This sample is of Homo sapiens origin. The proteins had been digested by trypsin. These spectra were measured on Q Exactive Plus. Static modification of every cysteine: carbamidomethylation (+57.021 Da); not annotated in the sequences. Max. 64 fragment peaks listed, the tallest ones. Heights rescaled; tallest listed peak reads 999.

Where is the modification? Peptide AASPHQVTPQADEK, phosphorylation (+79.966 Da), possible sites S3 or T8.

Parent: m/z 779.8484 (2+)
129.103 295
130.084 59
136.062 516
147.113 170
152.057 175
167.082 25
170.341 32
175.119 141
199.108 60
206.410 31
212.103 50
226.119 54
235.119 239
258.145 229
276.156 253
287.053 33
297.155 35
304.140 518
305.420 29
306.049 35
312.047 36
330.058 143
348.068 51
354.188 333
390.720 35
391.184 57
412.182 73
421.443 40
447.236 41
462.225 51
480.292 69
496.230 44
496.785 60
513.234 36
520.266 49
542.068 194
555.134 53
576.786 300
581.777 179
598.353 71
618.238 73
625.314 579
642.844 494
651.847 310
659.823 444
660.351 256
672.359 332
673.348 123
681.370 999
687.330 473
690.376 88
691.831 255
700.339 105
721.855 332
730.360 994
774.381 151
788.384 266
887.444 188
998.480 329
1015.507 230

The modified site is S3, giving AAS[Phospho]PHQVTPQADEK. Judged by y10 2+ at 576.786, y11 2+ at 625.314 and y7 at 788.384, the fit is to S3 and not to T8.

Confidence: 99%
Fragment assignments: y11 2+ 625.314; y6 687.330; y12-H3PO4 2+ 659.823; y9-NH3 998.480; y10 2+ 576.786; y1-H2O 129.103; y7 788.384; int(PHQVTP) 660.351; y2 276.156; y9 1015.507; y2-H2O 258.145; y8 887.444; y1 147.113; b8-H3PO4 774.381; b7-H3PO4 673.348; int(PQAD) 412.182; y1-NH3 130.084; y3 391.184; y4 462.225; b3-H3PO4 212.103; int(PQA) 297.155